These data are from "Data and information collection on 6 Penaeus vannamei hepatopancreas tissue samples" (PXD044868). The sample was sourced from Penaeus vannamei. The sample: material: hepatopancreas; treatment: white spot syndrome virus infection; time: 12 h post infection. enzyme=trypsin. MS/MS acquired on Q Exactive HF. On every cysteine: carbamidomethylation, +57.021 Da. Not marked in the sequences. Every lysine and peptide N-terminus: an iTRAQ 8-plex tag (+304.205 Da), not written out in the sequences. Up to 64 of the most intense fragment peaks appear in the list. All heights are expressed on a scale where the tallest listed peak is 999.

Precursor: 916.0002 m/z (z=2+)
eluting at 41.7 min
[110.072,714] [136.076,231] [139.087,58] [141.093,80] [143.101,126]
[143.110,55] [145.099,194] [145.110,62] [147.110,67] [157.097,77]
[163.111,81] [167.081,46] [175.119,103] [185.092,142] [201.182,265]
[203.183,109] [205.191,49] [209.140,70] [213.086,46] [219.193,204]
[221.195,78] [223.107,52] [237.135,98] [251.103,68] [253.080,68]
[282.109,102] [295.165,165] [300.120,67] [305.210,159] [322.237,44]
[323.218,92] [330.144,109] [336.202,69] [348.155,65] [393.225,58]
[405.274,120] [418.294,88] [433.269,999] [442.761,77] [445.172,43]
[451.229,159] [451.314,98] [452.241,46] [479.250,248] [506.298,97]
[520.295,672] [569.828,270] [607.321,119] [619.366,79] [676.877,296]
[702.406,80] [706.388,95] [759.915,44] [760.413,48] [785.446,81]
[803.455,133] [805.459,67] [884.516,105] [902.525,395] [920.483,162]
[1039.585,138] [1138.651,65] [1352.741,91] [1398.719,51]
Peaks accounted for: 295.165 is y2 +YL, 479.250 is y4 +PS, 1398.719 is y13, 433.269 is b1 +Q, 702.406 is b4 +PTA, 803.455 is b5 +T, 902.525 is b6 +V, 1039.585 is b7 +H, 520.295 is b7 2+, 1138.651 is b8 +V, 569.828 is b8 2+, 619.366 is b9 2+ +V, 1352.741 is b10 +D, 676.877 is b10 2+, 785.446 is b5-H2O, 884.516 is b6-H2O, 759.915 is b12-H2O 2+, 760.413 is b12-NH3 2+, 405.274 is a1, 157.097 is int(PS-CO), 167.081 is int(PS-H2O), 185.092 is int(PS), 209.140 is int(VH-CO), 213.086 is int(DP), 223.107 is int(SY-CO), 237.135 is int(VH), 251.103 is int(SY), 282.109 is int(DPS-H2O), 300.120 is int(DPS), 330.144 is int(PSY-H2O), 336.202 is int(VHV), 348.155 is int(PSY), 451.229 is int(HVVD), 607.321 is int(PTATVH), 110.072 is imm H, 136.076 is imm Y, 305.210 is tag ion
Putative peptide: QPTATVHVVDPSYL - 0.99
Molecular formula: C76[13C]7H131N20[15N]O25
Precursor mass error: +1.5 ppm
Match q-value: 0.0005
From protein: Nuclear pore membrane glycoprotein (C7M84_024704, A0A3R7PZJ3)
Residues: 87-100
Residues the ladder does not order: P2-A4, P11-S12, Y13-L14